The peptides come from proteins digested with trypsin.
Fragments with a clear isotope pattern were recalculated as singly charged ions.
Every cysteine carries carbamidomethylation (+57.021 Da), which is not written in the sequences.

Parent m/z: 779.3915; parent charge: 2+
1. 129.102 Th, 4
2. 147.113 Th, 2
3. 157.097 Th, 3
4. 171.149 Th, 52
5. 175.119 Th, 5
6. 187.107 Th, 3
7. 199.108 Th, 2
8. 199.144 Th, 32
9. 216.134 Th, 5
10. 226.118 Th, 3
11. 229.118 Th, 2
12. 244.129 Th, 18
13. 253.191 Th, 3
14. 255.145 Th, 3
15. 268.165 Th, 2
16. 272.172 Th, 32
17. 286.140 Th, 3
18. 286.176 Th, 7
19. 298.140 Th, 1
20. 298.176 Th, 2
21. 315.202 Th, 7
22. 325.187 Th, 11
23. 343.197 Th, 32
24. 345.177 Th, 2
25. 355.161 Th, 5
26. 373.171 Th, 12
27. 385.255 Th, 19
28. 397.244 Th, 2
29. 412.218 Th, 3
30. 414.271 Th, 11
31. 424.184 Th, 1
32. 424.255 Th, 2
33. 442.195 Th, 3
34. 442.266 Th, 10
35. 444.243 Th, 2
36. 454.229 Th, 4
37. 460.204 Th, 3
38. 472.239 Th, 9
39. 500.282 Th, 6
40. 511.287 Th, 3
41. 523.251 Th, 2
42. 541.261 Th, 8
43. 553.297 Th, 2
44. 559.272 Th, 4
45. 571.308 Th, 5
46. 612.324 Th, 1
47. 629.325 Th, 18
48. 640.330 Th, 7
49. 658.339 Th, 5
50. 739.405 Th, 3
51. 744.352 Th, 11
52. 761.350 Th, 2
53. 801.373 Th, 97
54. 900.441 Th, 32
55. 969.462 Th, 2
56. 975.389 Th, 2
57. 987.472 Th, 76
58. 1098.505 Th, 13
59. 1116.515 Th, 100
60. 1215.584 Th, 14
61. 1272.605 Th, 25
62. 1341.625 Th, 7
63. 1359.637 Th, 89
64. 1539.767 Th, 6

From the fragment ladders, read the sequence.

The precursor sits at m/z 779.3915 with charge 2+, so the neutral mass is 1556.768 Da.

We read the y series from the C-terminus, starting from water plus a proton (19.018):
y1 175.119: +156.101 = R
y2 272.172: +97.053 = P
y3 385.255: +113.083 = L/I
y4 500.282: +115.027 = D
y5 629.325: +129.043 = E
y6 744.352: +115.027 = D
y7 801.373: +57.021 = G
y8 900.441: +99.068 = V
y9 987.472: +87.031 = S
y10 1116.515: +129.043 = E
y11 1215.584: +99.069 = V
y12 1272.605: +57.021 = G
y13 1359.637: +87.032 = S
Between the last y ion and the whole peptide (MH+): 198.14 = possibly V + V

Beginning at a proton (1.007), read the b ions from the N-terminus:
b2 199.144: +198.137 = possibly V + V
b3 286.176: +87.032 = S
b4 343.197: +57.021 = G
b5 442.266: +99.069 = V
b6 571.308: +129.042 = E
b7 658.339: +87.031 = S

These steps get as far as [198.137 Da]SGVESVGDEDLPR, leaving the gaps open. Leu and Ile weigh the same, so both are written L.

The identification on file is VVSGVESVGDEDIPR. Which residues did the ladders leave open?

The gap of 198.137 is VV, calculated 198.137.
Calculated mass 1556.768 Da; observed 1556.768 Da.

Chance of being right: 99%
Fragment ions: 175.119 y1 | 272.172 y2 | 385.255 y3 | 500.282 y4 | 629.325 y5 | 744.352 y6 | 801.373 y7 | 900.441 y8 | 987.472 y9 | 1116.515 y10 | 1215.584 y11 | 1272.605 y12 | 1359.637 y13 | 199.144 b2 | 286.176 b3 | 343.197 b4 | 442.266 b5 | 571.308 b6 | 658.339 b7 | 255.145 y2-NH3 | 969.462 y9-H2O | 1098.505 y10-H2O | 1341.625 y13-H2O | 268.165 b3-H2O | 325.187 b4-H2O | 424.255 b5-H2O | 553.297 b6-H2O | 640.330 b7-H2O | 739.405 b8-H2O | 171.149 a2 | 315.202 a4 | 414.271 a5 | 129.102 int GV-CO | 157.097 int GV | 187.107 int VS | 226.118 int VSG-H2O | 229.118 int VE | 244.129 int VSG | 286.140 int GVE | 373.171 int SGVE